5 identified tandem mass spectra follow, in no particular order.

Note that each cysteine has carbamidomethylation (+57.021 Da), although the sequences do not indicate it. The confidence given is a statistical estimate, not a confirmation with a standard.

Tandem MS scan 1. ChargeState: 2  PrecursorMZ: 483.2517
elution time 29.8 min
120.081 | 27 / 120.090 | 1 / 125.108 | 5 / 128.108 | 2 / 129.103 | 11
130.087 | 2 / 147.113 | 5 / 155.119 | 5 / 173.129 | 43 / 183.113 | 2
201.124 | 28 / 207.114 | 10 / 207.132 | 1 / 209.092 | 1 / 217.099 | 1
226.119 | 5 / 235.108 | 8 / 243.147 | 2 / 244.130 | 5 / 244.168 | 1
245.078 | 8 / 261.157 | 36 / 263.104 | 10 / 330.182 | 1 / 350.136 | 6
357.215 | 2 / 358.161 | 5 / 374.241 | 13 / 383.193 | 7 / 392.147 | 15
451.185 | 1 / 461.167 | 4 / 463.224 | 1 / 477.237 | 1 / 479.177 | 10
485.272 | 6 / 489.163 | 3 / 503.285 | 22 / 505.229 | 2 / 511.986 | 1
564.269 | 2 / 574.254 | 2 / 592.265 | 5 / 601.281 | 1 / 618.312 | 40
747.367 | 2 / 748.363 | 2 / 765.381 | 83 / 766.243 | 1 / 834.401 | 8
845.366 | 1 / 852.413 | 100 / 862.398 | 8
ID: LSFDEINK
Estimated probability: 0.99
Alternative assignments: n/a
Assigned peaks:
120.081 | 27 <Imm-F> / 120.090 | 1 <?> / 125.108 | 5 <?> / 128.108 | 2 <?> / 129.103 | 11 <y_1-H2O>
130.087 | 2 <y_1-NH3> / 147.113 | 5 <y_1> / 155.119 | 5 <?> / 173.129 | 43 <a_2> / 183.113 | 2 <b_2-H2O>
201.124 | 28 <b_2> / 207.114 | 10 <int(SF-CO)> / 207.132 | 1 <?> / 209.092 | 1 <?> / 217.099 | 1 <int(SF-H2O)>
226.119 | 5 <?> / 235.108 | 8 <int(SF)> / 243.147 | 2 <y_2-H2O> / 244.130 | 5 <y_2-NH3> / 244.168 | 1 <?>
245.078 | 8 <int(DE)> / 261.157 | 36 <y_2> / 263.104 | 10 <int(FD)> / 330.182 | 1 <b_3-H2O> / 350.136 | 6 <int(SFD)>
357.215 | 2 <y_3-NH3> / 358.161 | 5 <int(DEI)> / 374.241 | 13 <y_3> / 383.193 | 7 <y_6++> / 392.147 | 15 <int(FDE)>
451.185 | 1 <?> / 461.167 | 4 <?> / 463.224 | 1 <b_4> / 477.237 | 1 <?> / 479.177 | 10 <int(SFDE)>
485.272 | 6 <y_4-H2O> / 489.163 | 3 <?> / 503.285 | 22 <y_4> / 505.229 | 2 <int(FDEI)> / 511.986 | 1 <?>
564.269 | 2 <a_5> / 574.254 | 2 <b_5-H2O> / 592.265 | 5 <b_5> / 601.281 | 1 <y_5-NH3> / 618.312 | 40 <y_5>
747.367 | 2 <y_6-H2O> / 748.363 | 2 <?> / 765.381 | 83 <y_6> / 766.243 | 1 <?> / 834.401 | 8 <y_7-H2O>
845.366 | 1 <?> / 852.413 | 100 <y_7> / 862.398 | 8 <?>

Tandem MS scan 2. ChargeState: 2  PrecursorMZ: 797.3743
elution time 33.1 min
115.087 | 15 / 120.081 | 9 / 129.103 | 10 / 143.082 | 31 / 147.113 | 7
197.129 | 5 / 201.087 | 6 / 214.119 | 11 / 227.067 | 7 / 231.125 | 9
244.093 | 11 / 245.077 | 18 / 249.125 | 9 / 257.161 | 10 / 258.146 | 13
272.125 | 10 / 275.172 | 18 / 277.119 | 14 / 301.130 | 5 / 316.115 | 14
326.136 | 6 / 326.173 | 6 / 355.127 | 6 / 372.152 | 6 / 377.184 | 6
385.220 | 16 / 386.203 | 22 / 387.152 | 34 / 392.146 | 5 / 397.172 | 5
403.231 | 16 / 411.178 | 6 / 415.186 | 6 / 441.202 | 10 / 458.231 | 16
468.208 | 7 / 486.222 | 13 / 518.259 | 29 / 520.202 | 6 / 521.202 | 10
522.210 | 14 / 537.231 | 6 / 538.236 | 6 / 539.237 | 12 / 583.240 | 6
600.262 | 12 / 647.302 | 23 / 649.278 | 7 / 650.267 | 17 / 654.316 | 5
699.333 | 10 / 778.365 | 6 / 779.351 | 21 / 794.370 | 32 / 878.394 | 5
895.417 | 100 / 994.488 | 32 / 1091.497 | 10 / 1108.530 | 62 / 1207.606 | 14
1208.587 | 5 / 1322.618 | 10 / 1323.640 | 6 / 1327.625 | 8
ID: AAEDVNVTFEDQQK
Estimated probability: 0.99
Alternative assignments: n/a
Assigned peaks:
115.087 | 15 <a_2> / 120.081 | 9 <Imm-F> / 129.103 | 10 <y_1-H2O> / 143.082 | 31 <b_2> / 147.113 | 7 <y_1>
197.129 | 5 <?> / 201.087 | 6 <int(AE)> / 214.119 | 11 <int(VN)> / 227.067 | 7 <int(ED-H2O)> / 231.125 | 9 <?>
244.093 | 11 <int(DQ)> / 245.077 | 18 <int(ED)> / 249.125 | 9 <int(TF)> / 257.161 | 10 <y_2-H2O> / 258.146 | 13 <y_2-NH3>
272.125 | 10 <b_3> / 275.172 | 18 <y_2> / 277.119 | 14 <int(FE)> / 301.130 | 5 <?> / 316.115 | 14 <int(AED)>
326.136 | 6 <?> / 326.173 | 6 <?> / 355.127 | 6 <?> / 372.152 | 6 <int(DQQ)> / 377.184 | 6 <?>
385.220 | 16 <y_3-H2O> / 386.203 | 22 <y_3-NH3> / 387.152 | 34 <b_4> / 392.146 | 5 <int(FED)> / 397.172 | 5 <?>
403.231 | 16 <y_3> / 411.178 | 6 <?> / 415.186 | 6 <int(AEDV)> / 441.202 | 10 <?> / 458.231 | 16 <?>
468.208 | 7 <b_5-H2O> / 486.222 | 13 <b_5> / 518.259 | 29 <y_4> / 520.202 | 6 <int(FEDQ)> / 521.202 | 10 <?>
522.210 | 14 <?> / 537.231 | 6 <?> / 538.236 | 6 <?> / 539.237 | 12 <?> / 583.240 | 6 <b_6-NH3>
600.262 | 12 <b_6> / 647.302 | 23 <y_5> / 649.278 | 7 <?> / 650.267 | 17 <?> / 654.316 | 5 <?>
699.333 | 10 <b_7> / 778.365 | 6 <?> / 779.351 | 21 <?> / 794.370 | 32 <y_6> / 878.394 | 5 <y_7-NH3>
895.417 | 100 <y_7> / 994.488 | 32 <y_8> / 1091.497 | 10 <y_9-NH3> / 1108.530 | 62 <y_9> / 1207.606 | 14 <y_10>
1208.587 | 5 <?> / 1322.618 | 10 <y_11> / 1323.640 | 6 <?> / 1327.625 | 8 <?>

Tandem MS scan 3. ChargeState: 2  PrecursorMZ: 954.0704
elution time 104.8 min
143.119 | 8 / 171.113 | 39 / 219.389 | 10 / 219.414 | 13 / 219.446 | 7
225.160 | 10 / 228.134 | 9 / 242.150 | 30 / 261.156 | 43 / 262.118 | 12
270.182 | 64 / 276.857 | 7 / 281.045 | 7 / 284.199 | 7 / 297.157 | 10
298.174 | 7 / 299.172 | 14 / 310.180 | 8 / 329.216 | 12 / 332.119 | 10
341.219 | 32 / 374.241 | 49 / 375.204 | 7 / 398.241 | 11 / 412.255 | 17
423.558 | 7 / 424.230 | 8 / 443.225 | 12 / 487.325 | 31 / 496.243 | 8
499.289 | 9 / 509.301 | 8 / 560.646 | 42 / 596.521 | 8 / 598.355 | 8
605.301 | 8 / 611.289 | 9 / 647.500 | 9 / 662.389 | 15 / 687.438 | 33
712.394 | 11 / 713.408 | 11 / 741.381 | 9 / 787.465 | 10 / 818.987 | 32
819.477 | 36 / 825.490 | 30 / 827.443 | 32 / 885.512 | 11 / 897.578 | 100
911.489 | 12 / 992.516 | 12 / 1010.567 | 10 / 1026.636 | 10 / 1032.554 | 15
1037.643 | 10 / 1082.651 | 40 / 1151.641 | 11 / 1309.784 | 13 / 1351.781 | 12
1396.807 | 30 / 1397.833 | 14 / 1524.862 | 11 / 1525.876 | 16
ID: VAVLGASGGIGQPLSLLLKN
Estimated probability: 0.99
Alternative assignments: n/a
Assigned peaks:
143.119 | 8 <a_2> / 171.113 | 39 <b_2> / 219.389 | 10 <?> / 219.414 | 13 <?> / 219.446 | 7 <?>
225.160 | 10 <?> / 228.134 | 9 <int(GGI)> / 242.150 | 30 <int(LGA)> / 261.156 | 43 <y_2> / 262.118 | 12 <?>
270.182 | 64 <b_3> / 276.857 | 7 <?> / 281.045 | 7 <?> / 284.199 | 7 <int(AVL)> / 297.157 | 10 <?>
298.174 | 7 <int(PLS)> / 299.172 | 14 <int(IGQ)> / 310.180 | 8 <?> / 329.216 | 12 <?> / 332.119 | 10 <?>
341.219 | 32 <int(AVLG)> / 374.241 | 49 <y_3> / 375.204 | 7 <?> / 398.241 | 11 <?> / 412.255 | 17 <?>
423.558 | 7 <?> / 424.230 | 8 <?> / 443.225 | 12 <?> / 487.325 | 31 <y_4> / 496.243 | 8 <?>
499.289 | 9 <?> / 509.301 | 8 <?> / 560.646 | 42 <?> / 596.521 | 8 <?> / 598.355 | 8 <b_7>
605.301 | 8 <?> / 611.289 | 9 <?> / 647.500 | 9 <?> / 662.389 | 15 <?> / 687.438 | 33 <y_6>
712.394 | 11 <b_9> / 713.408 | 11 <?> / 741.381 | 9 <?> / 787.465 | 10 <?> / 818.987 | 32 <?>
819.477 | 36 <y_17++> / 825.490 | 30 <b_10> / 827.443 | 32 <?> / 885.512 | 11 <?> / 897.578 | 100 <y_8>
911.489 | 12 <?> / 992.516 | 12 <?> / 1010.567 | 10 <b_12> / 1026.636 | 10 <?> / 1032.554 | 15 <?>
1037.643 | 10 <?> / 1082.651 | 40 <y_10> / 1151.641 | 11 <?> / 1309.784 | 13 <y_13> / 1351.781 | 12 <?>
1396.807 | 30 <y_14> / 1397.833 | 14 <?> / 1524.862 | 11 <y_16> / 1525.876 | 16 <y_16 isotope>

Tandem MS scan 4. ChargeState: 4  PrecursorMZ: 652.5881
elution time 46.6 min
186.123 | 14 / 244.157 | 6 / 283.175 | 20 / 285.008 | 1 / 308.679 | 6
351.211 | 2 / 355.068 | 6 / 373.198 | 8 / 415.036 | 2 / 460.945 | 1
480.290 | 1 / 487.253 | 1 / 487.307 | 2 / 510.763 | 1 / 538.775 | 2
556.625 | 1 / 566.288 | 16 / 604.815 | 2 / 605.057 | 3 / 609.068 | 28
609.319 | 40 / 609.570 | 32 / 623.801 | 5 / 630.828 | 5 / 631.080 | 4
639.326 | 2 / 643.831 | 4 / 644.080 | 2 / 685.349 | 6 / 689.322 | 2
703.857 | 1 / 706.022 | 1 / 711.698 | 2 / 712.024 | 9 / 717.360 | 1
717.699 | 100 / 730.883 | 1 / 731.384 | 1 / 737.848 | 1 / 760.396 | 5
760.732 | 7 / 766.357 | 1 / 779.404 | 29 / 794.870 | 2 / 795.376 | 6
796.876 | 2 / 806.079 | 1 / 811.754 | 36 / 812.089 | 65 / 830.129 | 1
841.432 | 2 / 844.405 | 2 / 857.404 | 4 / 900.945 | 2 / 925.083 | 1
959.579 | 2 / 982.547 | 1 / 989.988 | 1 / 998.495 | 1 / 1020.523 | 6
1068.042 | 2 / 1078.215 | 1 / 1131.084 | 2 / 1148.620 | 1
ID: SSPGKPPRLVGGPMDASVEEEGVRR
Estimated probability: 0.99
Alternative assignments: n/a
Assigned peaks:
186.123 | 14 <int(GK)> / 244.157 | 6 <y_4++> / 283.175 | 20 <int(PGK)> / 285.008 | 1 <?> / 308.679 | 6 <y_5++>
351.211 | 2 <int(PPR)> / 355.068 | 6 <?> / 373.198 | 8 <y_6++> / 415.036 | 2 <?> / 460.945 | 1 <?>
480.290 | 1 <?> / 487.253 | 1 <y_8++> / 487.307 | 2 <y_4> / 510.763 | 1 <?> / 538.775 | 2 <?>
556.625 | 1 <?> / 566.288 | 16 <y_10++> / 604.815 | 2 <?> / 605.057 | 3 <?> / 609.068 | 28 <y_23++++>
609.319 | 40 <y_23++++ isotope> / 609.570 | 32 <y_23++++ 2nd isotope> / 623.801 | 5 <y_11++> / 630.828 | 5 <y_24++++> / 631.080 | 4 <y_24++++ isotope>
639.326 | 2 <?> / 643.831 | 4 <?> / 644.080 | 2 <?> / 685.349 | 6 <y_19+++> / 689.322 | 2 <y_12++>
703.857 | 1 <?> / 706.022 | 1 <?> / 711.698 | 2 <?> / 712.024 | 9 <?> / 717.360 | 1 <?>
717.699 | 100 <y_20+++> / 730.883 | 1 <?> / 731.384 | 1 <?> / 737.848 | 1 <y_13++> / 760.396 | 5 <y_21+++>
760.732 | 7 <y_21+++ isotope> / 766.357 | 1 <y_14++> / 779.404 | 29 <y_22+++> / 794.870 | 2 <y_15++> / 795.376 | 6 <?>
796.876 | 2 <?> / 806.079 | 1 <?> / 811.754 | 36 <?> / 812.089 | 65 <?> / 830.129 | 1 <?>
841.432 | 2 <?> / 844.405 | 2 <y_16++> / 857.404 | 4 <y_7-NH3> / 900.945 | 2 <y_17++> / 925.083 | 1 <?>
959.579 | 2 <?> / 982.547 | 1 <?> / 989.988 | 1 <?> / 998.495 | 1 <?> / 1020.523 | 6 <?>
1068.042 | 2 <?> / 1078.215 | 1 <?> / 1131.084 | 2 <y_21-H2O++> / 1148.620 | 1 <?>

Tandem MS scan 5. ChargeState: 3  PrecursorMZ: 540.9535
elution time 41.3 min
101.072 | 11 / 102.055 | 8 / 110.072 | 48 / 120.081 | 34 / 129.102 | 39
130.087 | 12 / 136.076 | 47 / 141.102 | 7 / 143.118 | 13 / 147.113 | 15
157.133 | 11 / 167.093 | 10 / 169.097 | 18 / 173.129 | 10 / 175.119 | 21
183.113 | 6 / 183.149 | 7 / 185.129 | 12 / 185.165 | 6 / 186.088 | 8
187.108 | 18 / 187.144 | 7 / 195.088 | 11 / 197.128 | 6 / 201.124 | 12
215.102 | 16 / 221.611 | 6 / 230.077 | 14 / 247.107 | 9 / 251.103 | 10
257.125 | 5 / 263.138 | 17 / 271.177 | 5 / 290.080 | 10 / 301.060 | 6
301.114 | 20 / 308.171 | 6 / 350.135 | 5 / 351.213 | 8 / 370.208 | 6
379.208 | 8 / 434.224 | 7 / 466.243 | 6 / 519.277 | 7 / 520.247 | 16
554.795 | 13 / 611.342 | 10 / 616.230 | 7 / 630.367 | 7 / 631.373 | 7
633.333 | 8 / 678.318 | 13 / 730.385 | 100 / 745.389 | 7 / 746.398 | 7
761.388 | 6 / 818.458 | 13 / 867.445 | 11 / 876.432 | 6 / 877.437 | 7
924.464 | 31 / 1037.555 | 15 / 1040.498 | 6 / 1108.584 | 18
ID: VN(deam)GGAIALGHPLGGSGSR
Estimated probability: 0.99
Alternative assignments: n/a
Assigned peaks:
101.072 | 11 <?> / 102.055 | 8 <?> / 110.072 | 48 <Imm-H> / 120.081 | 34 <?> / 129.102 | 39 <?>
130.087 | 12 <?> / 136.076 | 47 <?> / 141.102 | 7 <?> / 143.118 | 13 <?> / 147.113 | 15 <?>
157.133 | 11 <?> / 167.093 | 10 <?> / 169.097 | 18 <?> / 173.129 | 10 <?> / 175.119 | 21 <y_1>
183.113 | 6 <?> / 183.149 | 7 <?> / 185.129 | 12 <?> / 185.165 | 6 <?> / 186.088 | 8 <int(GGA)>
187.108 | 18 <a_2> / 187.144 | 7 <?> / 195.088 | 11 <?> / 197.128 | 6 <?> / 201.124 | 12 <?>
215.102 | 16 <b_2> / 221.611 | 6 <?> / 230.077 | 14 <int(N(deam)GG)> / 247.107 | 9 <?> / 251.103 | 10 <?>
257.125 | 5 <?> / 263.138 | 17 <?> / 271.177 | 5 <?> / 290.080 | 10 <?> / 301.060 | 6 <?>
301.114 | 20 <int(N(deam)GGA)> / 308.171 | 6 <int(LGH)> / 350.135 | 5 <?> / 351.213 | 8 <?> / 370.208 | 6 <?>
379.208 | 8 <int(ALGH)> / 434.224 | 7 <y_9++> / 466.243 | 6 <?> / 519.277 | 7 <y_11++> / 520.247 | 16 <y_6>
554.795 | 13 <y_12++> / 611.342 | 10 <y_13++> / 616.230 | 7 <?> / 630.367 | 7 <?> / 631.373 | 7 <?>
633.333 | 8 <y_7> / 678.318 | 13 <?> / 730.385 | 100 <y_8> / 745.389 | 7 <?> / 746.398 | 7 <?>
761.388 | 6 <y_17++> / 818.458 | 13 <?> / 867.445 | 11 <y_9> / 876.432 | 6 <?> / 877.437 | 7 <?>
924.464 | 31 <y_10> / 1037.555 | 15 <y_11> / 1040.498 | 6 <?> / 1108.584 | 18 <y_12>

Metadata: The sample was obtained from Homo sapiens. Acquired with HCD fragmentation.